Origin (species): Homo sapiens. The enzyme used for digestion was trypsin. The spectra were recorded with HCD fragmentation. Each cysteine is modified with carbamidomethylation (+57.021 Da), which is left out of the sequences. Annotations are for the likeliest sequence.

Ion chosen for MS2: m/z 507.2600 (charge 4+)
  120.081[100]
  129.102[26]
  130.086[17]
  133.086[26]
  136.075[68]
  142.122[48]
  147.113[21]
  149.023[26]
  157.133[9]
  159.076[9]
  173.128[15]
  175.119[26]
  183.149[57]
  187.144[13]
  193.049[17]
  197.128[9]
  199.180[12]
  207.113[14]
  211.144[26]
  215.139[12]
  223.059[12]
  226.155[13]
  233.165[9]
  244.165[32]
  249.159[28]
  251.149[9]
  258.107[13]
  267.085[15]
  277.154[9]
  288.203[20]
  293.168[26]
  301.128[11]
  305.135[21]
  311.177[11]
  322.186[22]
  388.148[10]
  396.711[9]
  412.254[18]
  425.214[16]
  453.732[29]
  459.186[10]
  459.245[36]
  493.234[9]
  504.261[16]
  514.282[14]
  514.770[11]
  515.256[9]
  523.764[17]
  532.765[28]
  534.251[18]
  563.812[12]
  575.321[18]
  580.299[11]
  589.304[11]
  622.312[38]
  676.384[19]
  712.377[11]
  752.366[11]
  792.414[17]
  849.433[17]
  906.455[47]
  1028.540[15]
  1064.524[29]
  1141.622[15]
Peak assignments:
imm F: 120.081
imm Y: 136.075
internal-PL-CO: 183.149
y8: 906.455
y4: 622.312
y3: 459.245
y8 2+: 453.732
y10: 1064.524
y10 2+: 532.765
a2: 249.159
y1: 175.119
internal-PL: 211.144
y2: 322.186
b4: 534.251
y10-H2O 2+: 523.764
y6: 792.414
y7: 849.433
y9 2+: 504.261
internal-QE: 258.107
b6: 752.366
y11 2+: 589.304
y11-H2O 2+: 580.299
internal-YH: 301.128
y6 2+: 396.711
b2: 277.154
internal-GT: 159.076
Best hit: YLQEFAPLGTGGGLYHFR
Estimated confidence: high
PTMs: none | Cleavages seen: 13 of 17 | Measured neutral mass: 2025.011 Da